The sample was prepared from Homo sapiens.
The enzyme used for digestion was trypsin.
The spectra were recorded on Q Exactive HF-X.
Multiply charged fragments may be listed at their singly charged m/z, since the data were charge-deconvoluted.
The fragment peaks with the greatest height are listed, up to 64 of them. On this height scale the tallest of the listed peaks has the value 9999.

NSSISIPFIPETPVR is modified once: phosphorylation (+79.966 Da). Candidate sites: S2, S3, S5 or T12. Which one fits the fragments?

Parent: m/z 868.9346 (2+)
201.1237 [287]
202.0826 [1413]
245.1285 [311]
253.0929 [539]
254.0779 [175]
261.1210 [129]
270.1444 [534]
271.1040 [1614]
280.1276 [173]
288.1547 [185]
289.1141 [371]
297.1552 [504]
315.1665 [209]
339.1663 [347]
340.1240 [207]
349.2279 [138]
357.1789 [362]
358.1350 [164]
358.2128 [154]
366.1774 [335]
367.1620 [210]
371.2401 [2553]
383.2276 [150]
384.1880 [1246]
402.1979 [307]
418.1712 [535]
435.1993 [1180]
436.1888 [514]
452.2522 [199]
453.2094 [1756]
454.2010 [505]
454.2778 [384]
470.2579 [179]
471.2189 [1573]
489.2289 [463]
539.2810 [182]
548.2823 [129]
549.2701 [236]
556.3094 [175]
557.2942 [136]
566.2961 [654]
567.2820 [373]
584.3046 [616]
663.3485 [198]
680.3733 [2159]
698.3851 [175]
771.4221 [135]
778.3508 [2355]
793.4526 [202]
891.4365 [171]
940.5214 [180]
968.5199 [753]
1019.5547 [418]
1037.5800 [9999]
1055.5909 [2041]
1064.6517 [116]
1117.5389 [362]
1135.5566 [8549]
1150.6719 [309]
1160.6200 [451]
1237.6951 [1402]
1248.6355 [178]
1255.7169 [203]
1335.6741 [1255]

When tested against b_5 at 489.2289, y_6 at 778.3508 and y_9 at 1135.5566, the placement at T12 holds and the placement at S5 does not. Checked against y_6 at 778.3508, y_9 at 1135.5566 and y_11 at 1335.6741: T12 fits, no fit for S3. Supporting ion data: b_2 at 202.0826, y_6 at 778.3508 and y_9 at 1135.5566. Fit: T12, not S2. The modification lies on T12, hence NSSISIPFIPET[Phospho]PVR.

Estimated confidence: 99%
Assignments: 1037.5800 -> y_9-98; 1135.5566 -> y_9; 371.2401 -> y_3; 778.3508 -> y_6; 680.3733 -> y_6-98; 271.1040 -> b_3-18; 471.2189 -> b_5-18; 202.0826 -> b_2; 1237.6951 -> y_11-98; 1335.6741 -> y_11; 384.1880 -> b_4-18; 584.3046 -> b_6-18; 270.1444 -> internal SSI-18; 489.2289 -> b_5; 454.2778 -> y_4-98; 289.1141 -> b_3; 1117.5389 -> y_9-18; 245.1285 -> internal PF; 1150.6719 -> y_10-98; 402.1979 -> b_4; 201.1237 -> internal SI; 793.4526 -> y_7-98; 288.1547 -> internal SSI; 940.5214 -> y_8-98; 1248.6355 -> y_10; 891.4365 -> y_7; 358.2128 -> internal IPF; 261.1210 -> a_3